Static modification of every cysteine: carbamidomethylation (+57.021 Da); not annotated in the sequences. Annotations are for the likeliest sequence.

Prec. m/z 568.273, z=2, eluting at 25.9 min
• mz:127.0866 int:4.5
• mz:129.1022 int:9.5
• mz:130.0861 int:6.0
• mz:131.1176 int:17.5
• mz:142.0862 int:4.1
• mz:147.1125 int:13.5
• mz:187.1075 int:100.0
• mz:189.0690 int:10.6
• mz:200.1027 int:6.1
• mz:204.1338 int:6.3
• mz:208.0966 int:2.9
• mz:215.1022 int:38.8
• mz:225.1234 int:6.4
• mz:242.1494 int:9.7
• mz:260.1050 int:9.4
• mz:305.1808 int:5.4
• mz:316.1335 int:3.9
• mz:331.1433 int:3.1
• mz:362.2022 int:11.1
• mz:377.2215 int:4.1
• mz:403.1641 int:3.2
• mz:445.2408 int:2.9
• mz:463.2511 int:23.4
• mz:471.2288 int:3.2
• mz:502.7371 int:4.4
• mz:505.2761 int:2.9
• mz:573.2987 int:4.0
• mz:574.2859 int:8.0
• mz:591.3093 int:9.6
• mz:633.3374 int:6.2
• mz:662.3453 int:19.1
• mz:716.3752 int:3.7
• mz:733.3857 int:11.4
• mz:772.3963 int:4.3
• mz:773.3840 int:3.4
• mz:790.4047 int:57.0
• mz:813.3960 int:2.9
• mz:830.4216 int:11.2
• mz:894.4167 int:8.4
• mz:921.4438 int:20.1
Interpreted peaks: 129.1022 y1-H2O+, 130.0861 y1-NH3+, 147.1125 y1+, 187.1075 a2+, 189.0690 MG internal, 200.1027 AQ internal, 204.1338 y2+, 215.1022 b2+, 260.1050 MGA internal, 305.1808 y3+, 331.1433 MGAA internal, 362.2022 y4+, 403.1641 b4+, 445.2408 y5-H2O+, 463.2511 y5+, 573.2987 y6-H2O+, 574.2859 y6-NH3+, 591.3093 y6+, 662.3453 y7+, 733.3857 y8+, 772.3963 y9-H2O+, 773.3840 y9-NH3+, 790.4047 y9+, 921.4438 y10+
Possible peptides:
1) DVMGAAQTGTGK: 0.99
Formula: C45H78N14O18S
Intensity explained: 80%
Backbone bonds with an ion: 10 of 11
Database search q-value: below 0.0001
Observed mass: 1134.531 Da

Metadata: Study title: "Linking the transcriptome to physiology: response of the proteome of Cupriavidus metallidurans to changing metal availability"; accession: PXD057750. Species: Cupriavidus metallidurans CH34. Conditions of this sample: medium: Tris-buffered mineral salt medium with sodium gluconate. Digestion was done with trypsin. Fragment spectra were generated by HCD and measured on Orbitrap Exploris 480.